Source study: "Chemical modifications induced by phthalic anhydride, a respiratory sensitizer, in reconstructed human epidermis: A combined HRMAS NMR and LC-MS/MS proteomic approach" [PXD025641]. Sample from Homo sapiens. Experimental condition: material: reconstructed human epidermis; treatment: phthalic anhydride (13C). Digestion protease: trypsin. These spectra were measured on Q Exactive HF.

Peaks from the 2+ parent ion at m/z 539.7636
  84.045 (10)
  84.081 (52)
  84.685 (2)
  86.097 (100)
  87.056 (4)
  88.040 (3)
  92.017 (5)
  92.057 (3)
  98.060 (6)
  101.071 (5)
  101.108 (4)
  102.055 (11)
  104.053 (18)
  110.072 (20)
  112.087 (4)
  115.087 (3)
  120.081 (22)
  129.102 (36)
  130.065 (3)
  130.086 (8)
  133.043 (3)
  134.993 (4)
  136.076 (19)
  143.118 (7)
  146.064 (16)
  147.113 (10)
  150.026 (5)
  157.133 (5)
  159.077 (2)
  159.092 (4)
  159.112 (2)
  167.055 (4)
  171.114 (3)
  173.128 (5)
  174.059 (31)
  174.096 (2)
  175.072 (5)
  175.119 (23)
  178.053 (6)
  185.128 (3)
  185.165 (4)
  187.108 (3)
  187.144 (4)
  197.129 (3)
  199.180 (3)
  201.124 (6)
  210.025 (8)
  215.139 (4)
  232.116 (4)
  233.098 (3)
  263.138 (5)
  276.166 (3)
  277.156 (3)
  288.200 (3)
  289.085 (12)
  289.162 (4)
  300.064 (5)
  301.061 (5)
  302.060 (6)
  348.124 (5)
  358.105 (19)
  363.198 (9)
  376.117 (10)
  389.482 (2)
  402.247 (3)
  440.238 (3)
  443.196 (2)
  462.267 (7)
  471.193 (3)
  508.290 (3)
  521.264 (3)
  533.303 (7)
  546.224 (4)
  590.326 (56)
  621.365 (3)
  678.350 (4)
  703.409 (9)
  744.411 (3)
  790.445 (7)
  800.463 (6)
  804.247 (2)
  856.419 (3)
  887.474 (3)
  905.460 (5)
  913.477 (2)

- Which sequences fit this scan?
  (ac)-MDSLGAVSTR
Est. probability: 99%

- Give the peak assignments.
  imm L/I (86.097), imm D (88.040), imm M (104.053), imm R-NH3 (112.087), int. LG-CO (143.118), a1+ (146.064), int. VS-CO (159.112), int. LG (171.114), int. SL-CO (173.128), b1+ (174.059), y1+ (175.119), int. VS (187.108), int. SL (201.124), y2+ (276.166), b2+ (289.085), a3+ (348.124), b3-H2O+ (358.105), y3+ (363.198), b3+ (376.117), y4+ (462.267), b4-H2O+ (471.193), y5+ (533.303), b5+ (546.224), y6+ (590.326), y7+ (703.409), y8+ (790.445), y9+ (905.460)